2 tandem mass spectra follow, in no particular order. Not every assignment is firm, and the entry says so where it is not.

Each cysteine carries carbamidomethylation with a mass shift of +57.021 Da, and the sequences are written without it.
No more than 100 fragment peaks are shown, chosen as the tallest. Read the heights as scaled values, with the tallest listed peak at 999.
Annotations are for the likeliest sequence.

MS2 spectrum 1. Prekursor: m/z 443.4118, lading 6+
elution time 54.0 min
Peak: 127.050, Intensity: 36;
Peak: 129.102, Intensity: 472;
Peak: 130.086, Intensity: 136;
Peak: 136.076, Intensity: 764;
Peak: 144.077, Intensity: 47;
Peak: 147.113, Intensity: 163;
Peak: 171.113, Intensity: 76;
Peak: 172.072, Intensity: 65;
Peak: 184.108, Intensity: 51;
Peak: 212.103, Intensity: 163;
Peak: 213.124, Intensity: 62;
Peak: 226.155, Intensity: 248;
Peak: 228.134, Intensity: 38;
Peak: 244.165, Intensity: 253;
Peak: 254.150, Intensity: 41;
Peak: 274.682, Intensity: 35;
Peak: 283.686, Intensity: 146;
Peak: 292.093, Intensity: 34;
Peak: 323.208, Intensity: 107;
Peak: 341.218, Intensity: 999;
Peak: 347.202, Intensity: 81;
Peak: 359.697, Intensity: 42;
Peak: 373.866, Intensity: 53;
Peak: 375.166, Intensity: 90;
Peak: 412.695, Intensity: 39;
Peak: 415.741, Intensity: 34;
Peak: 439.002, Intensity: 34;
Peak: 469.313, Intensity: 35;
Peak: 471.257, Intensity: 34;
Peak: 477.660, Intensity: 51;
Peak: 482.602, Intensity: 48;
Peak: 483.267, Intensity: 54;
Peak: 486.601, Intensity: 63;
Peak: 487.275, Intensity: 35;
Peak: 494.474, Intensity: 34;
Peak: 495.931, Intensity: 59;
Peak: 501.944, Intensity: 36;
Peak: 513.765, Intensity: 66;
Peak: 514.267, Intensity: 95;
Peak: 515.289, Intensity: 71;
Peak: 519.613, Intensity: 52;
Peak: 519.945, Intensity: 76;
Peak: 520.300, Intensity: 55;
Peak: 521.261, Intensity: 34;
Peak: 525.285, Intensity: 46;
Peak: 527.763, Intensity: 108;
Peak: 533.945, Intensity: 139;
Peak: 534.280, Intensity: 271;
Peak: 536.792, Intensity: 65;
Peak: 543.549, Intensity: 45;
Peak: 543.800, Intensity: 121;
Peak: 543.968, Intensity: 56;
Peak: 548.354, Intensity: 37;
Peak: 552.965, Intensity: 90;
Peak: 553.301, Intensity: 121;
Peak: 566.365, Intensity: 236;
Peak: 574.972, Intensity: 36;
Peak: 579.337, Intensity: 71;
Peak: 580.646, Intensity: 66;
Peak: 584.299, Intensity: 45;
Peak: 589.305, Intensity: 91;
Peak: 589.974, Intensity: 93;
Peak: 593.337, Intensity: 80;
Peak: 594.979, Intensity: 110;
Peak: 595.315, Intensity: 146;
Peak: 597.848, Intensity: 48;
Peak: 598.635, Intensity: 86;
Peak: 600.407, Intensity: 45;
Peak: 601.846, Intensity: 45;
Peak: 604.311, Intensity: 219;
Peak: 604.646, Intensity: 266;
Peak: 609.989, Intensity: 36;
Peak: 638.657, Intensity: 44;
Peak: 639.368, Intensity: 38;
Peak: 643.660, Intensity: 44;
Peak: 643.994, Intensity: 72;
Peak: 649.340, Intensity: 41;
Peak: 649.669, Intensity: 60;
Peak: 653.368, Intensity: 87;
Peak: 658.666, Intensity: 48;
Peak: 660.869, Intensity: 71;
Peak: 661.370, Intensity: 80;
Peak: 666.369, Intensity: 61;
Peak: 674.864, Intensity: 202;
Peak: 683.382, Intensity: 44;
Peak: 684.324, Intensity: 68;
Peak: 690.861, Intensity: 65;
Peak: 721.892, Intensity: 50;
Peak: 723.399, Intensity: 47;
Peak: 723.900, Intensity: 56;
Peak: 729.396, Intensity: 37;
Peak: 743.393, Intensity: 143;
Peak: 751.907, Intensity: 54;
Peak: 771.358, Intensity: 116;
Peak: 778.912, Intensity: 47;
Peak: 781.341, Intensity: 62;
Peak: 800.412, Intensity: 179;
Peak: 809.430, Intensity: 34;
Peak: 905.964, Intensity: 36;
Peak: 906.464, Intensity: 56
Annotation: 129.102 y1-H2O, 130.086 y1-NH3, 136.076 Y immonium, 144.077 a1, 147.113 y1, 171.113 y3(2+), 172.072 b1, 184.108 int(NP-CO), 212.103 int(NP), 226.155 y2-H2O, 228.134 int(NL), 244.165 y2, 283.686 y5(2+), 323.208 y3-H2O, 341.218 y3, 347.202 y9(3+), 375.166 int(PNY), 415.741 b6-NH3(2+), 469.313 y4, 520.300 y9(2+), 536.792 b8-NH3(2+), 566.365 y5, 593.337 b9-NH3(2+), 601.846 b9(2+), 609.989 b14(3+), 649.340 y16(3+), 649.669 y16(3+) isotope, 674.864 b10-NH3(2+), 683.382 b10(2+), 743.393 b11-NH3(2+), 751.907 b11(2+), 800.412 b12-NH3(2+), 905.964 b14-NH3(2+), 906.464 b14-NH3(2+) isotope
Assignment: [Carbamyl]-QLLRRHQNLYHNPNYVPKPPK
Probability correct: 75%

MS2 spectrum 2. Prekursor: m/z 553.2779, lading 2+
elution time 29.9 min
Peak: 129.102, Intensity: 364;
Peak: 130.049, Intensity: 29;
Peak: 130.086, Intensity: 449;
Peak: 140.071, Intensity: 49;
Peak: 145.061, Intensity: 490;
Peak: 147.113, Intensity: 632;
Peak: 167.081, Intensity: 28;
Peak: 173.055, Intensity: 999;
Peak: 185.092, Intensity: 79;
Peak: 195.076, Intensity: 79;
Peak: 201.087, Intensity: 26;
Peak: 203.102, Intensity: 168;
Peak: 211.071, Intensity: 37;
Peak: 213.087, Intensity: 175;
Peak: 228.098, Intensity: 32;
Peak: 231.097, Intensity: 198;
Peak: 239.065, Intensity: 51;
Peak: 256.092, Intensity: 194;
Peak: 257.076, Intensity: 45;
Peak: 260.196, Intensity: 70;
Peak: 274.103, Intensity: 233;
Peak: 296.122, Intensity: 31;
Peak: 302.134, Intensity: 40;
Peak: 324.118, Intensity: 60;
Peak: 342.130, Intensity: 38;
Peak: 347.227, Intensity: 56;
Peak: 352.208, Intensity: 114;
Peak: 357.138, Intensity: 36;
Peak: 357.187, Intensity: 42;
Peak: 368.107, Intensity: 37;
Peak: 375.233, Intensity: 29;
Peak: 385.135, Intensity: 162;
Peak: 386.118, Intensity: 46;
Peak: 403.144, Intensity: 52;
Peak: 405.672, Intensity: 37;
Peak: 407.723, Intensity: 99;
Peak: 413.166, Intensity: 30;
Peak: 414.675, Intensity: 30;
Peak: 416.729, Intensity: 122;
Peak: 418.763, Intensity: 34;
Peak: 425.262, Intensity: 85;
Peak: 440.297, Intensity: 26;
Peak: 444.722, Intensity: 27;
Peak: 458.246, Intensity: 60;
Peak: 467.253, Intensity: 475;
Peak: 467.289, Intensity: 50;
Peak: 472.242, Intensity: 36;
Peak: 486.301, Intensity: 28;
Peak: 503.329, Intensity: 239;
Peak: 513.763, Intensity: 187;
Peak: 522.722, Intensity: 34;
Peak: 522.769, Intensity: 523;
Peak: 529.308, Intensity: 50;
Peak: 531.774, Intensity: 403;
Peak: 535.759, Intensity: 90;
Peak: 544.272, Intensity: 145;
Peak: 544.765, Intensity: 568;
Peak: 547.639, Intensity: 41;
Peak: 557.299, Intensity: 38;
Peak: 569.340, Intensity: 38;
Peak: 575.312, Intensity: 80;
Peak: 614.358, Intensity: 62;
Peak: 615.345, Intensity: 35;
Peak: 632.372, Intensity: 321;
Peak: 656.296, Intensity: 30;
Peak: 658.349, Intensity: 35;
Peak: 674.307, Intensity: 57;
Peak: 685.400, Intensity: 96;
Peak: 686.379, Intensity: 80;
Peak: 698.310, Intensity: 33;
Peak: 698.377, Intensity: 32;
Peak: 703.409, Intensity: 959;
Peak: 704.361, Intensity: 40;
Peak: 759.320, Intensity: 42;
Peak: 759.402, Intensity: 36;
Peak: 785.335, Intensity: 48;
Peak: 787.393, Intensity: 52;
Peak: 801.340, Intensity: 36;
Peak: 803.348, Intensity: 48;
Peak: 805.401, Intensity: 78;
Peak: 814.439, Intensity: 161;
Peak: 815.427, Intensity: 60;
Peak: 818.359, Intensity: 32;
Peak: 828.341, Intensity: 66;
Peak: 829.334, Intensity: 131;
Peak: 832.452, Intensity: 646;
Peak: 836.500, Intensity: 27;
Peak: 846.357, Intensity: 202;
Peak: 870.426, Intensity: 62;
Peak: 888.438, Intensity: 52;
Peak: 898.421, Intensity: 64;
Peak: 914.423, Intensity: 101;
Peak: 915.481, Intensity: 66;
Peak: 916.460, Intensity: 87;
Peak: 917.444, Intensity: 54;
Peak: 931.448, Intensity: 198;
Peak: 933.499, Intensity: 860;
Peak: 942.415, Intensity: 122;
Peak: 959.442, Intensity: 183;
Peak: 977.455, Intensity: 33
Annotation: 129.102 y1-H2O, 130.086 y1-NH3, 145.061 a1, 147.113 y1, 173.055 b1, 201.087 int(EA), 203.102 int(TE-CO), 213.087 int(TE-H2O), 231.097 int(TE), 256.092 b2-H2O, 260.196 y2, 274.103 b2, 302.134 int(TEA), 347.227 y3, 352.208 y6(2+), 357.187 int(AER), 385.135 b3-H2O, 403.144 b3, 407.723 y7-H2O(2+), 414.675 b7-H2O(2+), 416.729 y7(2+), 458.246 y8-H2O(2+), 467.253 y8(2+), 486.301 y4-NH3, 503.329 y4, 544.272 precursor-H2O(2+), 544.765 precursor-NH3(2+), 614.358 y5-H2O, 615.345 y5-NH3, 632.372 y5, 685.400 y6-H2O, 686.379 y6-NH3, 703.409 y6, 759.320 b6, 814.439 y7-H2O, 815.427 y7-NH3, 818.359 a7, 828.341 b7-H2O, 829.334 b7-NH3, 832.452 y7, 846.357 b7, 915.481 y8-H2O, 931.448 a8, 933.499 y8, 942.415 b8-NH3, 959.442 b8
Assignment: [Carbamyl]-ETEAERSIK
Probability correct: 90%
Modified residues: carbamylation on the N-terminus | Explained intensity: 75% | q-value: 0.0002 | Source protein: Transcriptional repressor CTCFL-like (LOC113503682, A0A7E5WLA4) | Residues whose order the peaks leave open: none

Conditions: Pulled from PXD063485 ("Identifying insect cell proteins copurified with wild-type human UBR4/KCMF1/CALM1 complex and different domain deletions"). The sample is from Trichoplusia ni. Human UBR4/KCMF1/CALM1 E4 ubiquitin ligase complexes (wild type and deletions of the KCMF1 ZZ-DZB domain, the UBR4 BS2 domain or the UBR4 UBL domain) were purified from insect cells. LC-MS identified insect proteins that copurify with the complexes, looking for proteins lost on domain deletion. Digests with three proteases were used to map the native N-termini of the copurified proteins. Each run is a combined search result covering several complex variants. Conditions of this sample: strain: High Five cells; material: purified recombinant human UBR4/KCMF1/CALM1 complex with copurified insect proteins; extract: HisTrap affinity and size-exclusion purification. The enzyme used for digestion was trypsin. Mass spectrometer Orbitrap Exploris 480, fragmentation HCD.